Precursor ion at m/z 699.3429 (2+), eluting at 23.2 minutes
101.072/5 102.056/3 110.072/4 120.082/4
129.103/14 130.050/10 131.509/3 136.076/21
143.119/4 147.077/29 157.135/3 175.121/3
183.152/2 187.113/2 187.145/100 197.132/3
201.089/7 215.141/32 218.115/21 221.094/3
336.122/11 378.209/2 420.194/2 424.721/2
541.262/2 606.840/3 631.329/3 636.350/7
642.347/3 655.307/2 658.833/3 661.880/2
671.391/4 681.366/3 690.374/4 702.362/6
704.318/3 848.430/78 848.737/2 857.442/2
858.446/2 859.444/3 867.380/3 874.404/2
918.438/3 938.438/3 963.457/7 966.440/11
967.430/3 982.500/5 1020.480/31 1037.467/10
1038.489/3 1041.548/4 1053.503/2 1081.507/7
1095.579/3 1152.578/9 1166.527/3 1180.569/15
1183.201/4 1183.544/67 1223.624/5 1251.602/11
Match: TIYGDPDRYVAQ - almost certain, 99%
Modifications: none
Formula: C62H92N16O21
Theoretical neutral mass: 1396.6623 Da
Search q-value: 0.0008
Measured neutral mass: 1396.671 Da
Cleavage: one end was not made by the enzyme
Residues whose order the peaks leave open: T1-I2, P6-D7
Peak annotations:
101.072  imm. Q
130.050  y1-NH3
136.076  imm. Y
147.077  y1
187.145  a2
197.132  b2-H2O
201.089  y2-NH3
215.141  b2
218.115  y2
221.094  internal YG
336.122  internal YGD
424.721  y7 2+
636.350  y5
702.362  internal PDRYVA
848.430  y7
918.438  b8
963.457  y8
1020.480  y9
1053.503  a9
1081.507  b9
1152.578  a10
1166.527  y10-NH3
1180.569  b10
1183.544  y10
1251.602  b11

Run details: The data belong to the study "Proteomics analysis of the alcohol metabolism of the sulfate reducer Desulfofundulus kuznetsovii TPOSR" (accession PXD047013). Origin (species): Desulfofundulus sp. TPOSR. The sample: strain: TPOSR (DSM 110707); genome: GCF_011393055.1; material: cells; treatment: methanol (20 mM) as electron donor; time: mid-exponential phase. Proteolytic enzyme: trypsin. Fragment spectra were generated by HCD and measured on Orbitrap Exploris 480.